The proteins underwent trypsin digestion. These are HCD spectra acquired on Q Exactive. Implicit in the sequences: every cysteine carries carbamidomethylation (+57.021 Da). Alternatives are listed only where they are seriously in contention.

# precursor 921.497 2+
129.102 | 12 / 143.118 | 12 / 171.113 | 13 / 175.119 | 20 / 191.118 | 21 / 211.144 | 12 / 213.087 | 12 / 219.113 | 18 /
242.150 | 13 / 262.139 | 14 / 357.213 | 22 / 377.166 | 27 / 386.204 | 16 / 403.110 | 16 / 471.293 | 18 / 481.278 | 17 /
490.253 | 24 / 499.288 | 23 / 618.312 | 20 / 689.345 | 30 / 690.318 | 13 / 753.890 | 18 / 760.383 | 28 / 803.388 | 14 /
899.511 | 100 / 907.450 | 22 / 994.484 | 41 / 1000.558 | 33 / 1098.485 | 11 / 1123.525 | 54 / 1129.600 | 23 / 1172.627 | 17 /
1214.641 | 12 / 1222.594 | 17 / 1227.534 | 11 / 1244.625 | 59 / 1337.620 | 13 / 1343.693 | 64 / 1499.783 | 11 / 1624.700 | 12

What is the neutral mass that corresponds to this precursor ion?
The neutral mass is 1840.979 Da, from (m/z − 1.00728) × 2.

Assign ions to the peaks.
y(1)+ +R at 175.119; y(9)+ at 899.511; y(10)+ +T at 1000.558; y(11)+ +E at 1129.600; y(12)+ +D at 1244.625; y(13)+ +V at 1343.693; y(15)+ +GV at 1499.783; b(2)+ +LG at 171.113; b(3)+ +A at 242.150; b(6)+ +TGV at 499.288; b(6)-H2O+ at 481.278; a(2)+ at 143.118; a(6)+ at 471.293; int PL at 211.144; int TGVV at 357.213

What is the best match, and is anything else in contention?
LGATGVVDETPPLFAAAGR
Conf.: 90%
Probable co-eluting peptide: FADGDDVESFAAQIDDK (2+, m/z 921.90): b(2)+ at 219.113; y(2)+ at 262.139; y(3)+ at 377.166; y(4)+ at 490.253; y(5)+ at 618.312; y(6)+ at 689.345; y(7)+ at 760.383; y(8)+ at 907.450; y(9)+ at 994.484; y(10)+ at 1123.525; y(11)+ at 1222.594; y(12)+ at 1337.620; y(15)+ at 1624.700